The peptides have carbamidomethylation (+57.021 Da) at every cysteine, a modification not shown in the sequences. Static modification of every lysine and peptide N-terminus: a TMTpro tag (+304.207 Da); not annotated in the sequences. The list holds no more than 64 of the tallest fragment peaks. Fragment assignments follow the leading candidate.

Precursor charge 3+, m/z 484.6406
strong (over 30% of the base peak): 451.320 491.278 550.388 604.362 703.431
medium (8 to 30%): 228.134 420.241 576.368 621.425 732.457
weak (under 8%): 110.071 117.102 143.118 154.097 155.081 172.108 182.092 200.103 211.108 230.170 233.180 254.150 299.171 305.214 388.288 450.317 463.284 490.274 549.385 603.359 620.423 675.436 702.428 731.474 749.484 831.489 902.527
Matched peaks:
* 451.32 = y1
* 550.39 = y2
* 621.43 = y3
* 749.48 = y4
* 420.24 = b1
* 491.28 = b2
* 604.36 = b3
* 703.43 = b4
* 831.49 = b5
* 902.53 = b6
* 731.47 = y4-H2O
* 732.46 = y4-NH3
* 463.28 = a2
* 576.37 = a3
* 675.44 = a4
* 172.11 = internal-QA-CO
* 200.10 = internal-QA
* 228.13 = internal-VQ
* 299.17 = internal-VQA
* 305.21 = whole tag
Peptide call: DAIVQAVK
Estimated confidence: 99%
Elemental formula: C53[13C]14H116N12[15N]4O18
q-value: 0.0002
Source protein: Transketolase (Tkt, P50137)
Protein positions: 610-617
Neutral mass: 1450.900 Da
Order taken from the database: none

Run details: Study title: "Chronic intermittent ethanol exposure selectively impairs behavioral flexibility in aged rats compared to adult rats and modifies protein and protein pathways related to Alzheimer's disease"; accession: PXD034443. The specimen is from Rattus norvegicus. Sample details: material: hippocampus; time: young adult (8 weeks old at start); tmt mix: ethanol gavage and water gavage rats; fraction: 6. Digest: trypsin. Note that the instrument was Q Exactive HF.